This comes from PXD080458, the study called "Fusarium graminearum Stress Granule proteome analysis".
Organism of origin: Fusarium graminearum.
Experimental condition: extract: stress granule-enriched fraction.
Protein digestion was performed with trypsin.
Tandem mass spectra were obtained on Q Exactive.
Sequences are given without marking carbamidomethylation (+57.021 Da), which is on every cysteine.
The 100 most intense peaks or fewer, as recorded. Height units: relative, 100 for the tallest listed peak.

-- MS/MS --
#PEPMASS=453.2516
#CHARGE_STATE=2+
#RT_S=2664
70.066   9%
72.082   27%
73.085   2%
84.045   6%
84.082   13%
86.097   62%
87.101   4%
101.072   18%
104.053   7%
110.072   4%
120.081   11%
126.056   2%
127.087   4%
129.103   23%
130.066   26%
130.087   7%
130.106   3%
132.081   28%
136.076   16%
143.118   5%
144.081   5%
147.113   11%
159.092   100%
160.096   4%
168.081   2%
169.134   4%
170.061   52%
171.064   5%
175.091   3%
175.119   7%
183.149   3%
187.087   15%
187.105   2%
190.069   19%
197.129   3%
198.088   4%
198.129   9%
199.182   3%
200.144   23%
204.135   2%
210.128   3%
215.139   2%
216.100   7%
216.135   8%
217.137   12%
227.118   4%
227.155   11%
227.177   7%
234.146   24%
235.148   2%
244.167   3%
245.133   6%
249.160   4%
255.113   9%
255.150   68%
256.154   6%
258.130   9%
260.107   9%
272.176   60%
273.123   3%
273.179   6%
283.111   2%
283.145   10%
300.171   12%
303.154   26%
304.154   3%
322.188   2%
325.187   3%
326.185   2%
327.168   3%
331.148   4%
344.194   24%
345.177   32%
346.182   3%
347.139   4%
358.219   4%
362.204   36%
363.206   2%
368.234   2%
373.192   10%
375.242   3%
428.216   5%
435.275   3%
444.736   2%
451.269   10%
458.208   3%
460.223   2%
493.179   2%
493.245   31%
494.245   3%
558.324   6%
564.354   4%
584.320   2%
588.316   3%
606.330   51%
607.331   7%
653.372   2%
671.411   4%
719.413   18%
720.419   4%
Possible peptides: {"WLLMQSK": "99%"}
Modified residues: none; Elemental formula: C42H68N10O10S; Mass error: +5.1 ppm; Share of listed intensity explained: 56%; Bonds covered: 6 of 6; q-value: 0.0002; From protein: 50S ribosomal protein L24 (FUG_LOCUS296852, A0A2H3HD50); Taxon: Gibberella zeae
Peaks accounted for: 159.092: Imm-W | 86.097: Imm-L/I | 272.176: a2 | 606.330: y5 | 362.204: y3 | 345.177: y3-NH3 | 493.245: y4 | 344.194: y3-H2O | 234.146: y2 | 129.103: y1-H2O | 719.413: y6 | 101.072: Imm-Q | 84.082: Imm-K-NH3 | 300.171: b2 | 217.137: int(LM-CO) | 147.113: y1 | 373.192: int(LMQ) | 260.107: int(MQ) | 216.135: y2-H2O | 227.177: int(LL) | 607.331: y5 iso1 | 104.053: Imm-M | 130.087: y1-NH3 | 216.100: int(QS) | 84.045: Imm-Q-NH3 | 245.133: int(LM) | 273.179: a2 iso1 | 347.139: int(MQS) | 87.101: Imm-L/I iso1 | 198.088: int(QS-H2O) | 720.419: y6 iso1 | 358.219: int(LLM) | 160.096: Imm-W iso1 | 199.182: int(LL-CO) | 494.245: y4 iso1 | 130.106: y1-H2O iso1 | 346.182: y3-NH3 iso1 | 588.316: y5-H2O | 444.736: parent-NH3^2 | 460.223: int(LMQS) | 363.206: y3 iso1 | 235.148: y2 iso1